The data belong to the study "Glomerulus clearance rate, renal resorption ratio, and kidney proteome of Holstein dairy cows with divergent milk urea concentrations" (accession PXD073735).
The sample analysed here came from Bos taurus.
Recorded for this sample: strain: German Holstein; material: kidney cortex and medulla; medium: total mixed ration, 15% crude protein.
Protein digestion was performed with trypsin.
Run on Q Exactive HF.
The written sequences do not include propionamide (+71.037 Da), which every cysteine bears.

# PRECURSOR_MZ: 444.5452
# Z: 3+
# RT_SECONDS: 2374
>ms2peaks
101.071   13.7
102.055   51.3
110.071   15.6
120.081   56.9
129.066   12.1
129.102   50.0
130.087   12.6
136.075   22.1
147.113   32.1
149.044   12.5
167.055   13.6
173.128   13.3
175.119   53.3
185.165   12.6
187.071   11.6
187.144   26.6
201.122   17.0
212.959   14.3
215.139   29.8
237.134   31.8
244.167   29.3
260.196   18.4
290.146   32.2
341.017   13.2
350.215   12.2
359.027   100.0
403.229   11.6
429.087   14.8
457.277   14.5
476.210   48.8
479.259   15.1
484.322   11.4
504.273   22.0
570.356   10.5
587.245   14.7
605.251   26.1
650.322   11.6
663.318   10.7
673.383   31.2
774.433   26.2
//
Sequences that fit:
1. VHIEFTEGEDR [firm]
PTMs: none | Chemical formula: C57H86N16O21 | Theoretical neutral mass: 1330.6153 Da | Cleavages seen: 7 of 10 | Organism: Bos taurus | Observed mass: 1330.614 Da | Order taken from the database: V1-H2, F5-T6, G8-E9
Peak identities: immonium E (102.055), immonium H (110.071), immonium F (120.081), y1 (175.119), b2 (237.134), y2 (290.146), b3 (350.215), y4 (476.210), b4 (479.259), y5-H2O (587.245), y5 (605.251)